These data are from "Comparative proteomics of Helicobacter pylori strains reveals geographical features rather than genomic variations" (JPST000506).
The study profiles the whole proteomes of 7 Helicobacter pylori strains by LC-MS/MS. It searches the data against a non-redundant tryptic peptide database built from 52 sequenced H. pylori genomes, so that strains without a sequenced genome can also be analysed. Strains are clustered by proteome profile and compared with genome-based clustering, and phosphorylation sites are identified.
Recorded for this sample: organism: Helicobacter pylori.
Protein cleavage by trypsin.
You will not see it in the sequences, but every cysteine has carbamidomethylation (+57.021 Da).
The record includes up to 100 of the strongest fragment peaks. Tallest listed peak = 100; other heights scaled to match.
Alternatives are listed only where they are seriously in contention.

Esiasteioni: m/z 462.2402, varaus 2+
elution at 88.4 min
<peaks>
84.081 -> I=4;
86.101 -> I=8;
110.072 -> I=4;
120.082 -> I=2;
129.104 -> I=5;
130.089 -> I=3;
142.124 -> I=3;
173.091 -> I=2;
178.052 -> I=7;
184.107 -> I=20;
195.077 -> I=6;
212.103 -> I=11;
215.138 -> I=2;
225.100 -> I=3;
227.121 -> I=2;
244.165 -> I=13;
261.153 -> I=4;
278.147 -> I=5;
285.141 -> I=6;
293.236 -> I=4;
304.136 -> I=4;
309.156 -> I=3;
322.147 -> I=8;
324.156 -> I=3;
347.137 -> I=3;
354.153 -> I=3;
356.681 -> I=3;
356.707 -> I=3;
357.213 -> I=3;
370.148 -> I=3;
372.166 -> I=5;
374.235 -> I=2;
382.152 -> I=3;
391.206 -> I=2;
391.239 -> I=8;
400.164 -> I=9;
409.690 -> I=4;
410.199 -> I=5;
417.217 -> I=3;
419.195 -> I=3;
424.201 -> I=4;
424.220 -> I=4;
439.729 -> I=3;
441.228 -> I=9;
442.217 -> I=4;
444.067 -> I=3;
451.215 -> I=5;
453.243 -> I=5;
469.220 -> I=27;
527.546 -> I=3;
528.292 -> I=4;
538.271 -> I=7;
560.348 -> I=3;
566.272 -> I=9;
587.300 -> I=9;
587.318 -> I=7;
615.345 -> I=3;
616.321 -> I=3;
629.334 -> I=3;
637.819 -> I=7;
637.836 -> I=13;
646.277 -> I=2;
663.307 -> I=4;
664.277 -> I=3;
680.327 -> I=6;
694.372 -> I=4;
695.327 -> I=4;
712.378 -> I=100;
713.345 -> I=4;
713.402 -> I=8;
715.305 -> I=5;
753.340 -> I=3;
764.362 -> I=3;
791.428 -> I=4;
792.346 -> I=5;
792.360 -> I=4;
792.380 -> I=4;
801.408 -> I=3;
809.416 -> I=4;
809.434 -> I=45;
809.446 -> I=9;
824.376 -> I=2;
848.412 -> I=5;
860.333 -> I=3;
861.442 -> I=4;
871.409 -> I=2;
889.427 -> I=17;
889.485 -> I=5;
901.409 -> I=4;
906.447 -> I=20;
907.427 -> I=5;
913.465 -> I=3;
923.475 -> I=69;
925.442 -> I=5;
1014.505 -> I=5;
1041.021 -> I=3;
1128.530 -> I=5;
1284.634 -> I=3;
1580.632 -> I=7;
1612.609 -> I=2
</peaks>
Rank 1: NPPSHFPK
Match confidence: 0.99
Next best: none
Modifications: none
Formula: C43H62N12O11
Share of listed intensity explained: 49%
Observed mass: 922.466 Da
Matched peaks:
ion	m/z
immonium K-17	84.081
immonium H	110.072
immonium F	120.082
y1-18	129.104
y1-17	130.089
a2	184.107
b2-17	195.077
b2	212.103
y2	244.165
b3	309.156
int SHF	372.166
y3	391.239
precursor-18(2+)	453.243
int PSHF	469.220
y4	528.292
int PPSHF	566.272
b6	680.327
y6-18	694.372
y6	712.378
y7-18	791.428
y7	809.434
precursor	923.475